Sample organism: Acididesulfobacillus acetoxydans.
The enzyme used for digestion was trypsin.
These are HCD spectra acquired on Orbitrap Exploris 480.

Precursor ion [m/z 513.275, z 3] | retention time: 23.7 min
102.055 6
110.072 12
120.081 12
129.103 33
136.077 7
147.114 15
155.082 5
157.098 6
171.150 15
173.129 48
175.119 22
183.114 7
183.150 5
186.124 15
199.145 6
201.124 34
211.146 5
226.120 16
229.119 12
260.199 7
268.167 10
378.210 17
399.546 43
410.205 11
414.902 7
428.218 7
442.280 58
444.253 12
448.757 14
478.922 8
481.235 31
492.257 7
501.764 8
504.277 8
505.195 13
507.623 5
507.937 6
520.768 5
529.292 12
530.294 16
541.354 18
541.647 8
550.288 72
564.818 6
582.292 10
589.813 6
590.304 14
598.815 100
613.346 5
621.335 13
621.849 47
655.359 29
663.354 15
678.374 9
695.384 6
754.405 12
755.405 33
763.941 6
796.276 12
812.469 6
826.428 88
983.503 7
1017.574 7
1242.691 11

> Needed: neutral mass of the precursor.
It is 1536.803 Da, since (m/z − 1.00728) × 3 gives that value.

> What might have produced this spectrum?
1) EVLPPDELQWRR | fairly high, 90%

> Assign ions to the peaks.
a1	102.055
y1	175.119
a2	201.124
b2	229.119
y9(3+)	399.546
y6(2+)	444.253
y7(2+)	501.764
y8(2+)	550.288
y9-H2O(2+)	589.813
y9-NH3(2+)	590.304
y9(2+)	598.815
y10(2+)	655.359
Likely interfering peptide: VVDNPGLLPQSKYHLEIK/4 at m/z 513.29, with y1 147.114, b2 199.145, y2 260.199, b4 428.218, b6 582.292, y8 1017.574, y10 1242.691